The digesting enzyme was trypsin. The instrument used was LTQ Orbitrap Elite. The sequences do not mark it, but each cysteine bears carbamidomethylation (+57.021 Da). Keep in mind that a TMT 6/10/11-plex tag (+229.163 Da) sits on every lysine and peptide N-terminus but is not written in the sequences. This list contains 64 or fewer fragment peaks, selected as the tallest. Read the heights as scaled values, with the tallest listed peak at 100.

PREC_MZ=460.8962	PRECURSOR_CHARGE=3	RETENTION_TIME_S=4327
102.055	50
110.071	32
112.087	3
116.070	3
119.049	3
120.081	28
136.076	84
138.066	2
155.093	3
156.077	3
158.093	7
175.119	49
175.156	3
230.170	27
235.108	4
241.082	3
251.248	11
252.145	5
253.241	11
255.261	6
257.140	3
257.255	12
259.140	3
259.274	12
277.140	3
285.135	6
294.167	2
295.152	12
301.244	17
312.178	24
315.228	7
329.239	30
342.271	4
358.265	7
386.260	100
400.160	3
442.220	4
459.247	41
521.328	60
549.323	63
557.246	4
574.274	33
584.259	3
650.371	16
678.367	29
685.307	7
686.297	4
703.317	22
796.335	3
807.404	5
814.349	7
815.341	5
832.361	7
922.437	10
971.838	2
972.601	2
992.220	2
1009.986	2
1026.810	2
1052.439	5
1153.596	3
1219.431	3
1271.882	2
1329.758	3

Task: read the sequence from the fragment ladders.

The precursor is at m/z 460.8962, its charge is 3+, and its neutral mass is 1379.667 Da.

y series | from C-terminus | start H2O + H+ (19.018):
y1 175.119: +156.101 = R
y2 312.178: +137.059 = H
y3 459.247: +147.069 = F
y4 574.274: +115.027 = D
y5 703.317: +129.043 = E
y6 832.361: +129.044 = E
y8 1052.439: +220.078 = a mass that would fit G + Y
Interval from the last y ion to the full peptide (MH+): 328.24 = V with the terminal +229.16

b-ion series, N-terminus onward, starting at 1.007 (a proton):
b1 329.239: +328.232 = V with the terminal +229.16
b2 386.260: +57.021 = G
b3 549.323: +163.063 = Y
b4 678.367: +129.044 = E
b5 807.404: +129.037 = E
b6 922.437: +115.033 = D
Subtract the last b ion from the whole peptide (MH+, less water): 440.23 = unidentified residues

The spectrum matches VGYEEDFHR, whose calculated mass is 1379.667 Da.

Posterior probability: 99%
Fragment annotation:
175.119,y1+
312.178,y2+
459.247,y3+
574.274,y4+
703.317,y5+
832.361,y6+
1052.439,y8+
329.239,b1+
386.260,b2+
549.323,b3+
678.367,b4+
807.404,b5+
922.437,b6+
158.093,y1-NH3+
294.167,y2-H2O+
295.152,y2-NH3+
442.220,y3-NH3+
557.246,y4-NH3+
685.307,y5-H2O+
686.297,y5-NH3+
814.349,y6-H2O+
301.244,a1+
358.265,a2+
521.328,a3+
650.371,a4+
257.140,internal-FH-CO
285.135,internal-FH
400.160,internal-DFH
102.055,imm. E
110.071,imm. H
112.087,imm. R-NH3
120.081,imm. F
136.076,imm. Y
230.170,tag ion